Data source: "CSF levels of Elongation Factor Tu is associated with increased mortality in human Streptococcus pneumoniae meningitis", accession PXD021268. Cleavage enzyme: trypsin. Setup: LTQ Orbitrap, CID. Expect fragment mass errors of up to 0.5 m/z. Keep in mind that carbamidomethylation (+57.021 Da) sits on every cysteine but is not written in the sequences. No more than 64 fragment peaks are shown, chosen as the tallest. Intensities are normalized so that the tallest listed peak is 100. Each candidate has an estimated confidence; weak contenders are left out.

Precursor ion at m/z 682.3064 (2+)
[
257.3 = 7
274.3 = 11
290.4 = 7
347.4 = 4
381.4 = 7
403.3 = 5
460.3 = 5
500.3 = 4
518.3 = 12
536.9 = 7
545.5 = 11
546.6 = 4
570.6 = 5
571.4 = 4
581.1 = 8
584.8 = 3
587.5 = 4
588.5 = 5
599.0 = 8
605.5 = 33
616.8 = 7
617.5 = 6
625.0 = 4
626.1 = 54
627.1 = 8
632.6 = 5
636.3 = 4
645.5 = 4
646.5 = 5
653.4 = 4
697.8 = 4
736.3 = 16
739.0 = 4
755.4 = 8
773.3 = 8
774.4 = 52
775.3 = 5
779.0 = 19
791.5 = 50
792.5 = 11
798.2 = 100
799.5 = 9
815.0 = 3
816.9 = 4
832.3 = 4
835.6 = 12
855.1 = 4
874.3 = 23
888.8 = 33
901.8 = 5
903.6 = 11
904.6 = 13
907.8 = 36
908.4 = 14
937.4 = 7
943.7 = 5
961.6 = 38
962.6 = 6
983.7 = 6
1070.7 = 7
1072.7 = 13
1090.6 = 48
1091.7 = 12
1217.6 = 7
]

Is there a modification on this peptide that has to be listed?
The answer is no.

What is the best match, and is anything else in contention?
LCEGLWSHSFK (confident)

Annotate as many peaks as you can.
274.3 b2, 381.4 y3, 403.3 b3, 460.3 b4, 500.3 y4-H2O, 518.3 y4, 545.5 a5, 587.5 y5-H2O, 605.5 y5, 626.1 y10^2+, 791.5 y6, 792.5 y6 isotope, 904.6 y7, 943.7 y8-H2O, 961.6 y8, 962.6 y8 isotope, 983.7 b8, 1070.7 b9, 1072.7 y9-H2O, 1090.6 y9, 1091.7 y9 isotope, 1217.6 b10

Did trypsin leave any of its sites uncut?
No missed cleavages.

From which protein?
Folate receptor gamma (FOLR3, P41439), residues 188 to 198.

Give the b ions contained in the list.
b2, b3, b4, b8, b9 and b10.

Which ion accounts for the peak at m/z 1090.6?
The peak at m/z 1090.6 is y9: the last 9 residues (EGLWSHSFK), charge 1+.